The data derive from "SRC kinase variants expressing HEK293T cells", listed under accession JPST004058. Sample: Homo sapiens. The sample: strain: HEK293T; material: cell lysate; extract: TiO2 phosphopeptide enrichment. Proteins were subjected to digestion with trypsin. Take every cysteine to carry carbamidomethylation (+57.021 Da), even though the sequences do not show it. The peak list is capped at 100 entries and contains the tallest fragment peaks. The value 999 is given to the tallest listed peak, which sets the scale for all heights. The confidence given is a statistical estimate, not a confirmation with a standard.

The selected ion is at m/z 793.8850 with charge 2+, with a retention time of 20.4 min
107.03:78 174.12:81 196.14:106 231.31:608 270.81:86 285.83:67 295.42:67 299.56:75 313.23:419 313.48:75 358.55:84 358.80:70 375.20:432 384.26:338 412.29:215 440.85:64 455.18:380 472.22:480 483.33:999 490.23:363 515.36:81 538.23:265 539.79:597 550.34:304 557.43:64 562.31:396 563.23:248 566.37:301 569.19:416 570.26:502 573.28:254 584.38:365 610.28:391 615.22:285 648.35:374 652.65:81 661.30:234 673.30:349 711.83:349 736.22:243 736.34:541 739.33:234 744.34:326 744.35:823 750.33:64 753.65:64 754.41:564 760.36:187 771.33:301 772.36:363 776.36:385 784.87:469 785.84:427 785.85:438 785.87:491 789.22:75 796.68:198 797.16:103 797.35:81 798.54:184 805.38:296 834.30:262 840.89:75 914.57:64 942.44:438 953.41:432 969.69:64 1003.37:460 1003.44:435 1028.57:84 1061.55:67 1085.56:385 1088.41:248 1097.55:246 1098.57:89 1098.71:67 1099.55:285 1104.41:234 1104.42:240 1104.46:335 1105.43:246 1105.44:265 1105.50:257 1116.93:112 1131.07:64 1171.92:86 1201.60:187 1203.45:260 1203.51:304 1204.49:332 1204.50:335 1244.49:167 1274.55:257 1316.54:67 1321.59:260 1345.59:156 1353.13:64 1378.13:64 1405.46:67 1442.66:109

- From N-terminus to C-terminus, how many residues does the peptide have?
  The peptide has 14 residues.

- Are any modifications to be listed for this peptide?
  Yes, phosphorylation on Y7.

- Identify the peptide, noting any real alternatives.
  KLAAVTY[Phospho]NGVDNNK, probability 0.99

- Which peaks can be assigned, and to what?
  y3 +NNK = 375.20; y4 +D = 490.23; y7 +NGV = 760.36; y10 +VTY[Phospho] = 1203.51; y11 +A = 1274.55; y12 +A = 1345.59; y12++ = 673.30; b4 = 384.26; b5 +V = 483.33; b6 +T = 584.38; b10 = 1097.55; y4-H2O = 472.22; b6-H2O = 566.37; b13-H2O++ = 711.83; y10 isotope = 1204.50